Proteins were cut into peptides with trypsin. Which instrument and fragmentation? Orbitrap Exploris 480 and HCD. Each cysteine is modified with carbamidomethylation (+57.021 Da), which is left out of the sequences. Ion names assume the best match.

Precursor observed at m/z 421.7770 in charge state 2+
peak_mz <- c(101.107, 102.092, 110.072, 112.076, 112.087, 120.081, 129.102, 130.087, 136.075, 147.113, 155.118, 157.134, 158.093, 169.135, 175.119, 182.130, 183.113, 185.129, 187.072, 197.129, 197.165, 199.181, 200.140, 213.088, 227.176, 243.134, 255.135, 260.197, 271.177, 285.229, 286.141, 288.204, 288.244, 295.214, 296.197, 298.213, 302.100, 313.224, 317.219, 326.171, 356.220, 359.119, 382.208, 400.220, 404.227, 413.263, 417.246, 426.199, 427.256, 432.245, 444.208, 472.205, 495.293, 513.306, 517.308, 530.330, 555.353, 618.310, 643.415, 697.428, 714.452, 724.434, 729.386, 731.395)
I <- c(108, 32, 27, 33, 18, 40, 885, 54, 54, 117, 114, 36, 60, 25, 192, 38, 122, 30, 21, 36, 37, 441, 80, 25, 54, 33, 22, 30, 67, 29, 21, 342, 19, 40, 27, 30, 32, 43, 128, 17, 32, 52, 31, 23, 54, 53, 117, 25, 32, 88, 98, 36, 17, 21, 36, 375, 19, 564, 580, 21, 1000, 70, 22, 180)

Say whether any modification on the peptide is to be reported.
No, there is none to report.

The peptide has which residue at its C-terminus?
R = arginine.

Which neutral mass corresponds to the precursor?
That works out to 841.539 Da: (m/z − 1.00728) × 2.

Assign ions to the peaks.
101.11 = a1; 112.09 = immonium R-NH3; 157.13 = AI-CO internal; 158.09 = y1-NH3; 175.12 = y1; 182.13 = b2-H2O; 183.11 = b2-NH3; 185.13 = AI internal; 199.18 = IL-CO internal; 200.14 = b2; 227.18 = IL internal; 243.13 = LE internal; 271.18 = y2-NH3; 285.23 = a3; 288.20 = y2; 295.21 = b3-H2O; 296.20 = b3-NH3; 298.21 = AIL internal; 313.22 = b3; 356.22 = ILE internal; 400.22 = y3-NH3; 413.26 = precursor-NH3++; 417.25 = y3; 427.26 = AILE internal; 513.31 = y4-NH3; 530.33 = y4; 555.35 = b5; 643.42 = y5; 697.43 = y6-NH3; 714.45 = y6

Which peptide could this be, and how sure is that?
KAILELR (confidence 0.99)

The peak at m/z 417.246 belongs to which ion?
m/z 417.246 is identified as y3, representing the last 3 residues (ELR), charge 1+.

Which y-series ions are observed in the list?
y1, y2, y3, y4, y5 and y6.